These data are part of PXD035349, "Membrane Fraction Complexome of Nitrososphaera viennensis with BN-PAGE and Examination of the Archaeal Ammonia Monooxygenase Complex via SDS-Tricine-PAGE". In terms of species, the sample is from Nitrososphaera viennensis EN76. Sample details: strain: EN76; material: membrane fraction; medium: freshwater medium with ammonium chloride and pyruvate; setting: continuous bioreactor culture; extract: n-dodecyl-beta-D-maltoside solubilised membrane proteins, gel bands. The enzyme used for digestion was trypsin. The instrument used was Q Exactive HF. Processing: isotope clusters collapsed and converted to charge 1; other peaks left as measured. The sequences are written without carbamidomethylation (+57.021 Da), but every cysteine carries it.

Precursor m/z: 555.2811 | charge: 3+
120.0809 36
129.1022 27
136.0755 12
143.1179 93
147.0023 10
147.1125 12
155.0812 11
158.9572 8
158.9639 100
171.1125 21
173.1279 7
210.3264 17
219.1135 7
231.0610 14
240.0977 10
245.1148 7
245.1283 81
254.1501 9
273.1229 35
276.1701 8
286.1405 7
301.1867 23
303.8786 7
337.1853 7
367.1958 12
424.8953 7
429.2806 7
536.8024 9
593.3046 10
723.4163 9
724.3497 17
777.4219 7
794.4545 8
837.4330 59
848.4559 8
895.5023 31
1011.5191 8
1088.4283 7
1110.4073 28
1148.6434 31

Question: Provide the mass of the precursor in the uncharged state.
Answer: 1662.821 Da, which is the difference m/z − 1.00728 multiplied by 3.

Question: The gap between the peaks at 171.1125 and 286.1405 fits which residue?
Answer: For a gap of 115.0280, the match is aspartate (D), with residue mass 115.0269.

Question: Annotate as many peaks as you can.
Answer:
y1: 147.1125
y3: 301.1867
y4: 429.2806
y6: 723.4163
y7: 794.4545
y8: 895.5023
y11: 1148.6434
b2: 171.1125
b3: 286.1405
y1-H2O: 129.1022
y7-NH3: 777.4219
a2: 143.1179
int PGV: 254.1501
imm. F: 120.0809

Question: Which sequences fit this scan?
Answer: GIDDDPGVTAFFKPGK (99%)

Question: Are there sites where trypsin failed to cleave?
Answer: Missed cleavages: none.

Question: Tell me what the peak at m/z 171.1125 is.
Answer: The peak at m/z 171.1125 comes from b2, that is, the first 2 residues (GI), charge 1+.

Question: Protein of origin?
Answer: Signal recognition particle 54 kDa protein (srp54, A0A060HKW9), residues 100 to 115.